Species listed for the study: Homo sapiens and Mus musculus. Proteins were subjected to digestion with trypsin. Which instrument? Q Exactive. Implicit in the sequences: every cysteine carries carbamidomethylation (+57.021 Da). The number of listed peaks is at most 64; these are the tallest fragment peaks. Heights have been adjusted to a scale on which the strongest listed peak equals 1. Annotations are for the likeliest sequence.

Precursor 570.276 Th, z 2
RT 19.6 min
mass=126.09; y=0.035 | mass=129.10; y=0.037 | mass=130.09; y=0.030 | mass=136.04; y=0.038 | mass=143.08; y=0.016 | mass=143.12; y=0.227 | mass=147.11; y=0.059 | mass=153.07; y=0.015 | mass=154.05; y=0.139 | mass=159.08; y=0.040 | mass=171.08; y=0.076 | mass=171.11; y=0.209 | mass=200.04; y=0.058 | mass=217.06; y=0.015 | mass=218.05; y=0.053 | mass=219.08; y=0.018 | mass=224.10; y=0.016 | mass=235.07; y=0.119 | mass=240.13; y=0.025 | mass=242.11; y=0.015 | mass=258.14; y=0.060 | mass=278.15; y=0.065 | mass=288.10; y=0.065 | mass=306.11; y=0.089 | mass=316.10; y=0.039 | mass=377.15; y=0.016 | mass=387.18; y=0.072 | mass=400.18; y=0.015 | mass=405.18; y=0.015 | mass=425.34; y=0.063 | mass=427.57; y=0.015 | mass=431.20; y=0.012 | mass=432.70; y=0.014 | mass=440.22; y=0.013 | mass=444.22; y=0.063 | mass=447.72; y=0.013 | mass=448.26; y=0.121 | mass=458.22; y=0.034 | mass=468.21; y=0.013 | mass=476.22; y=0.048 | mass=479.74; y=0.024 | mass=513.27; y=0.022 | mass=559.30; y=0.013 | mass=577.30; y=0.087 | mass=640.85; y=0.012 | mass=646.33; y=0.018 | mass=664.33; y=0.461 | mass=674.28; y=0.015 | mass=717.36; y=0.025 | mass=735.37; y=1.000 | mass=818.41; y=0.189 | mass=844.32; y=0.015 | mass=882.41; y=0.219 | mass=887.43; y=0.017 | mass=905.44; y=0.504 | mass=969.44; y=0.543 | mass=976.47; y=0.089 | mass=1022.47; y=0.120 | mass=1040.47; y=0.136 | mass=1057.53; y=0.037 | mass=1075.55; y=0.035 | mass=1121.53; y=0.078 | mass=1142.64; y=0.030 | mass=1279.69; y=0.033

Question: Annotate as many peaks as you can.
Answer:
147.11,y1
278.15,y2
448.26,y3
577.30,y4
664.33,y5
735.37,y6
882.41,y7
969.44,y8
1040.47,y9
171.11,b2
258.14,b3
405.18,b4
476.22,b5
129.10,y1-H2O
130.09,y1-NH3
559.30,y4-H2O
646.33,y5-H2O
717.36,y6-H2O
818.41,y7-CH4SO
432.70,y7-H2O++
905.44,y8-CH4SO
976.47,y9-CH4SO
1022.47,y9-H2O
240.13,b3-H2O
674.28,b7-H2O
143.12,a2
159.08,internal-AS
217.06,internal-SM[+15.9949]-H2O
219.08,internal-M[+15.9949]A
235.07,internal-SM[+15.9949]
288.10,internal-ASM[+15.9949]-H2O
306.11,internal-ASM[+15.9949]
377.15,internal-ASM[+15.9949]A
431.20,internal-EK[+42.0106]M
126.09,immonium K(ac)-NH3

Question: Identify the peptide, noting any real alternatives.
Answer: VASM[+15.9949]ASEK[+42.0106]MK
Confidence: 0.90

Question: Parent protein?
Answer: Ovalbumin (SERPINB14, P01012, Gallus gallus), residues 220 to 229.

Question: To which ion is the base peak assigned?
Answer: The signal at m/z 735.37 corresponds to y6, namely the last 6 residues (ASEKMK), charge 1+.

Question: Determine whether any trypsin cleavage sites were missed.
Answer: The peptide contains none.